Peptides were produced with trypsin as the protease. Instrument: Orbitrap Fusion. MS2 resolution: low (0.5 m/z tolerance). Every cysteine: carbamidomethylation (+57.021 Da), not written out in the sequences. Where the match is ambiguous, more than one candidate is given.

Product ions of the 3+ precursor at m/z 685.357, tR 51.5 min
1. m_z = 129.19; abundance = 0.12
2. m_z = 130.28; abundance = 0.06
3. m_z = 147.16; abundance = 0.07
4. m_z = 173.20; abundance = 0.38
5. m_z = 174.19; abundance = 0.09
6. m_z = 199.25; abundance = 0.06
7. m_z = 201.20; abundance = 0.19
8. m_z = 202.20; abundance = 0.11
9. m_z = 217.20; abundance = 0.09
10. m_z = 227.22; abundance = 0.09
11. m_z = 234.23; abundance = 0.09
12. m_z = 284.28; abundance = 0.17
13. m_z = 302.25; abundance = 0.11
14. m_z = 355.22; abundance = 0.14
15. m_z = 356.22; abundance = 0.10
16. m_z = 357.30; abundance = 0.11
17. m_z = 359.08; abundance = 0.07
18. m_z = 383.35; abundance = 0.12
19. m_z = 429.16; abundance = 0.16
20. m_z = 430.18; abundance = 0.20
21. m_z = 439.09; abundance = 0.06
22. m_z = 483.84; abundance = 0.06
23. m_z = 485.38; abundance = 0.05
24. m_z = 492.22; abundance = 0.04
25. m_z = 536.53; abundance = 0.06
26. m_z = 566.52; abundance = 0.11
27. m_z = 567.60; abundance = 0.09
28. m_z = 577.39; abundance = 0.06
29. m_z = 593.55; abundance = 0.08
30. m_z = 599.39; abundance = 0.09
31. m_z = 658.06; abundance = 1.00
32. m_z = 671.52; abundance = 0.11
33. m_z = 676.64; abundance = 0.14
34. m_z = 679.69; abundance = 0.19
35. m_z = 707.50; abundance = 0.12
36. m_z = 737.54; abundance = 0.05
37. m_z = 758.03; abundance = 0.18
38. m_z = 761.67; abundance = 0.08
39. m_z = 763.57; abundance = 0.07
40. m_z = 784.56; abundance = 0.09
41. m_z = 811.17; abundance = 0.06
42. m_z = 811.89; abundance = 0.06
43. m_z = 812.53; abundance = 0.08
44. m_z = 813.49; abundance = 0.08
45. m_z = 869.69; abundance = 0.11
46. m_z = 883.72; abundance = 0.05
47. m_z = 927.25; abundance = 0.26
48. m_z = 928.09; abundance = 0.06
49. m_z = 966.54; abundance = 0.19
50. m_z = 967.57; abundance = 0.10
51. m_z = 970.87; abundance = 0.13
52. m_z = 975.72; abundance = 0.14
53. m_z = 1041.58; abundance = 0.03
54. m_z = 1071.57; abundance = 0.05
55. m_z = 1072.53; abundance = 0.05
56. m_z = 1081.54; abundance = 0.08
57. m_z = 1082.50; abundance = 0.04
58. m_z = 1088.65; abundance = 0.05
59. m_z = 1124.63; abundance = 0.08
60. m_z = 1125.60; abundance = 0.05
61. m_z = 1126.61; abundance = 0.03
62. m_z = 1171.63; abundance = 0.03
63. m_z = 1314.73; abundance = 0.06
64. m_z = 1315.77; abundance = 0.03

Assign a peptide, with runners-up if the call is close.
NSDDTWSHEVVISVKPLK
Posterior probability: 0.99

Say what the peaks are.
927.25 y16(2+) | 679.69 precursor-18(3+) | 970.87 y17(2+) | 129.19 y1-18 | 357.30 y3 | 566.52 y5-18 | 671.52 y6 | 869.69 y15(2+) | 784.56 y7 | 599.39 b16(3+) | 761.67 y13(2+) | 147.16 y1 | 811.89 y14(2+) | 577.39 b10-18(2+) | 883.72 y8 | 485.38 y4 | 492.22 y9(2+) | 1171.63 b10

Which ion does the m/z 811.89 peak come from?
The ion y14(2+) accounts for m/z 811.89: the last 14 residues (TWSHEVVISVKPLK), charge 2+.